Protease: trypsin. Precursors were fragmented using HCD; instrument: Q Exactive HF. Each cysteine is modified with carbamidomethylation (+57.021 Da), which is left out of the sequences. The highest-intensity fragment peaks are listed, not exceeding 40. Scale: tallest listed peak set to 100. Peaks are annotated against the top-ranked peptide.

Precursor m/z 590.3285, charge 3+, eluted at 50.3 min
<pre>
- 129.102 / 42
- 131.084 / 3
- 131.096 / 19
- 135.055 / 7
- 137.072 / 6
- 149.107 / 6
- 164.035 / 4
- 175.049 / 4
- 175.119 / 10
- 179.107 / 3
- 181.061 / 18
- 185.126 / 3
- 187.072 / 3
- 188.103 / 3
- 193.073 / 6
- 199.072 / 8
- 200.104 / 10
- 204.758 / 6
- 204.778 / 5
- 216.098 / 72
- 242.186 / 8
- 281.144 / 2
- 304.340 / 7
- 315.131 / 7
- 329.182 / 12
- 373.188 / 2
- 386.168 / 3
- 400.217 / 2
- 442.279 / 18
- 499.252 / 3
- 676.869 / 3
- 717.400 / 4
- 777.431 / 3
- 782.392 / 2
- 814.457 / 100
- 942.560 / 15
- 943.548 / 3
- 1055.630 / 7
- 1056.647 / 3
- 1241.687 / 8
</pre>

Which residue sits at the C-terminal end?
R, that is, arginine.

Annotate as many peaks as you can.
175.119,y1
185.126,LA internal
187.072,GE internal
188.103,a2
199.072,b2-NH3
200.104,AQ internal
216.098,b2
242.186,LK internal
315.131,QGE internal
329.182,b3
373.188,PFQ internal
386.168,AQGE internal
400.217,b4
442.279,y4
676.869,y12-NH3++
717.400,y6
777.431,y14++
814.457,y7
942.560,y8
1055.630,y9
1241.687,y11

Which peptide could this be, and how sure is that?
SQLAQGELKPFQPAVR
Certainty: 99%
Next best: none in contention

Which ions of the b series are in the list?
b2, b3 and b4.